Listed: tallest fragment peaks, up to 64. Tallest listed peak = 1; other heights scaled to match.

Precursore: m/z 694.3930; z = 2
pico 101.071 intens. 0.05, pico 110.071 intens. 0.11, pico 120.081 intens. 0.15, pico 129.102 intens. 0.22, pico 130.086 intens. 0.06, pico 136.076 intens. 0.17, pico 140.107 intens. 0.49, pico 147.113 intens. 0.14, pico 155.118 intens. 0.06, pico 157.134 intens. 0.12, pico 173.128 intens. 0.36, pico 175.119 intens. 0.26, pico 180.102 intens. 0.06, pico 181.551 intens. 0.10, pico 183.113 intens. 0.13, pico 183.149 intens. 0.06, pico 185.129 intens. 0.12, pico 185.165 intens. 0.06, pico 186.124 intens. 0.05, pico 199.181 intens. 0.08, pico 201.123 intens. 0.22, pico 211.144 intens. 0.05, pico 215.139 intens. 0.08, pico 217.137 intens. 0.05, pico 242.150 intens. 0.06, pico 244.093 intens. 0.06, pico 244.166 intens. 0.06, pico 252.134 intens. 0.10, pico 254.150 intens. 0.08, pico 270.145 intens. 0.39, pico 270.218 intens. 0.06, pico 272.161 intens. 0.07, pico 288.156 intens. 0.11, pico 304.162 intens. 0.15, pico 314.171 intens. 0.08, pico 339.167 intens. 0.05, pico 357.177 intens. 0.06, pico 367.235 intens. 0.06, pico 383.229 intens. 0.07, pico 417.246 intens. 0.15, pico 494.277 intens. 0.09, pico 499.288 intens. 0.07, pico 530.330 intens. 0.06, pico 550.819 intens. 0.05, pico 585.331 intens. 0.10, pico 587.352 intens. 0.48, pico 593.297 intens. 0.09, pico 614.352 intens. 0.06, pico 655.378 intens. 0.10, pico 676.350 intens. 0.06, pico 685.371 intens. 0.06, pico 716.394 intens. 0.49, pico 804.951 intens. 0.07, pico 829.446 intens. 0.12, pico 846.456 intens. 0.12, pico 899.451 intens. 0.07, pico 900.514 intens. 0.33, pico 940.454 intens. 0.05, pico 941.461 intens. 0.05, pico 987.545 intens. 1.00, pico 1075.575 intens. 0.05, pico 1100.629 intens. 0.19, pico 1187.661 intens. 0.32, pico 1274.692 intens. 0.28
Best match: ISSLSK(prop)EGLIER
Match confidence: fairly high
Also possible: none close
Chemical formula: C60H106N16O21
Source protein: Large ribosomal subunit protein mL45 (MRPL45, Q9BRJ2)
Location: 97-108
Organism: Homo sapiens
Precursor neutral mass: 1386.771 Da
Residues whose order the peaks leave open: none
Fragment matches:
y1: 175.119
y2: 304.162
y3: 417.246
y4: 530.330
y5: 587.352
y6: 716.394
y7: 900.514
y8: 987.545
y8^2+: 494.277
y9: 1100.629
y9^2+: 550.819
y10: 1187.661
y11: 1274.692
b2: 201.123
b3: 288.156
y10-H2O^2+: 585.331
b2-H2O: 183.113
b3-H2O: 270.145
b4-H2O: 383.229
a2: 173.128
internal SK(prop)-CO: 244.166
internal SK(prop)-H2O: 254.150
internal SK(prop): 272.161
internal K(prop)E: 314.171

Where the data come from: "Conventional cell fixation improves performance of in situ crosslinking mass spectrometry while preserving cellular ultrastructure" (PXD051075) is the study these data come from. Species in the dataset: Escherichia coli and Homo sapiens. Sample details: strain: A549; material: cells; treatment: no fixation; dose: 1 mM labeling reagent; time: 30 min labeling; medium: Ham's F-12K with 10% FBS. Cleaved with trypsin. Spectra were recorded on Orbitrap Eclipse using HCD fragmentation.